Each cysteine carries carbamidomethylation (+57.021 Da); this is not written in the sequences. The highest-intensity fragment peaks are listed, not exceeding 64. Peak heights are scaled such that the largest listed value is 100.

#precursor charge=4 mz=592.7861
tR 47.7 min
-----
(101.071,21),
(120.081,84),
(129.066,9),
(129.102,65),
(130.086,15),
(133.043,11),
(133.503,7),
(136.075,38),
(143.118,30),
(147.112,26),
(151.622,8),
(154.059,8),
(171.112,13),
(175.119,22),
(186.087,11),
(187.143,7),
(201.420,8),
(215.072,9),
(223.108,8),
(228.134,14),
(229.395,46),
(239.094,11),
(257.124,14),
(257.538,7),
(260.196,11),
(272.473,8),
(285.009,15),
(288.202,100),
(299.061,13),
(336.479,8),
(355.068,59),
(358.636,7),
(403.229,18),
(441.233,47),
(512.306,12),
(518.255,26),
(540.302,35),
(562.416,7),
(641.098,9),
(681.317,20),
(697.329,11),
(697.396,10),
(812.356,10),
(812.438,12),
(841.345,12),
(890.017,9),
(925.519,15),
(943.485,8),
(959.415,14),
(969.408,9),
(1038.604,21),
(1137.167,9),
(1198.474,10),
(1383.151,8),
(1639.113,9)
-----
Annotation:
288.202	y2
120.081	immonium F
441.233	b3
136.075	immonium Y
540.302	b4
143.118	internal AV-CO
518.255	y4
175.119	y1
101.071	immonium Q
681.317	y5
403.229	y3
257.124	internal GQA
171.112	internal AV
841.345	y6
512.306	a4
133.043	immonium C(cam)
186.087	internal GQ
1198.474	y9
969.408	y7
943.485	b8
Peptide call: FRHVFGQAVKNDQCYDDIR (secure)
Molecular formula: C103H154N32O31S
Error: -1.1 ppm
Explained intensity: 51%
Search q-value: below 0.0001
Protein match: Coronin-1C (CORO1C, Q9ULV4)
Precursor neutral mass: 2367.115 Da
Residues whose order the peaks leave open: F1-H3, F5-A8, V9-K10, N11-D12

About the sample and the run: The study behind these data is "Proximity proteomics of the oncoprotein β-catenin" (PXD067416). Source species: Homo sapiens. The sample: strain: HEK293T; material: cells, streptavidin pull-down of biotinylated proteins; treatment: biotin; dose: 500 µM biotin; time: 3 h biotin labelling; medium: DMEM with 10% fetal bovine serum. Protease used: trypsin. MS/MS on LTQ Orbitrap Velos, fragmentation by HCD.